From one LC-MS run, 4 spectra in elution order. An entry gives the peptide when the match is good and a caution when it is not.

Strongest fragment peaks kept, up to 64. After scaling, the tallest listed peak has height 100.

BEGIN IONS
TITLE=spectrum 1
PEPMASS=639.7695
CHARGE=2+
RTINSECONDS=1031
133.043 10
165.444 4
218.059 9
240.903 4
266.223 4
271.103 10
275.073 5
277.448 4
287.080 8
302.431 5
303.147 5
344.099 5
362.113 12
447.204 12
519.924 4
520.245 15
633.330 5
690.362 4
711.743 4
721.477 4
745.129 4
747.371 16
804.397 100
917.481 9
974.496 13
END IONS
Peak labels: none
Plausible peptides: no peptide assigned
A peptide near this m/z would explain some peaks: GSC[Carbamidomethyl]GIGGGIGGGSSR, 2+, precursor 639.80. Ions: 362.113 is b4, 520.245 is y6, 633.330 is y7, 747.371 is y9, 804.397 is y10, 917.481 is y11, 974.496 is y12

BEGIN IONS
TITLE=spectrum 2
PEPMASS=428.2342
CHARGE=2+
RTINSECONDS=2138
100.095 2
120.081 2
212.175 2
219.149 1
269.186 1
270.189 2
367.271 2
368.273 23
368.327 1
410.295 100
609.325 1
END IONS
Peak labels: 609.325 is y5, 219.149 is a2, 120.081 is F immonium
Plausible peptides:
* FVEGIYK, probability 0.45
* FVEGLYK, probability 0.05
The sequence fits with Ile and with Leu.

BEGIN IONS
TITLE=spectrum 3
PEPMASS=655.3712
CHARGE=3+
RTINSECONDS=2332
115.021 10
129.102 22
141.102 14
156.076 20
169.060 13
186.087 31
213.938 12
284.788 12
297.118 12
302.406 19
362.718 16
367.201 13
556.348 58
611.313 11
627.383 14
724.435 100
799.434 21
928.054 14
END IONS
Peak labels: 556.348 is y5, 627.383 is y6 +A, 724.435 is y7 +P, 362.718 is y7 2+, 186.087 is b2 +AN, 129.102 is y1-H2O, 169.060 is b2-NH3, 297.118 is b4-NH3
Plausible peptides:
* ANAGKPKDPTFIPAPIQAK, probability 0.60

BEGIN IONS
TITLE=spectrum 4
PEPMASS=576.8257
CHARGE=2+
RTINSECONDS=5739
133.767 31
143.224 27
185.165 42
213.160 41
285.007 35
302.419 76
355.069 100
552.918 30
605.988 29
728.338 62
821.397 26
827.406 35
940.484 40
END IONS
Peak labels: 728.338 is y6, 827.406 is y7 +V, 940.484 is y8 +L, 213.160 is b2 +VL, 185.165 is a2
Plausible peptides:
* VLLVSFDGFR, probability 0.90
Calculated monoisotopic mass: 1151.6339 Da

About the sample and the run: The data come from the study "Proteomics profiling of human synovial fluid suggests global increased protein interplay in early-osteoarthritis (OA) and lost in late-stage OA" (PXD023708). The sample under study is from Homo sapiens. Sample details: material: synovial fluid. For digestion, trypsin was used. The fragmentation method was HCD, and the measurements were made on Q Exactive HF-X.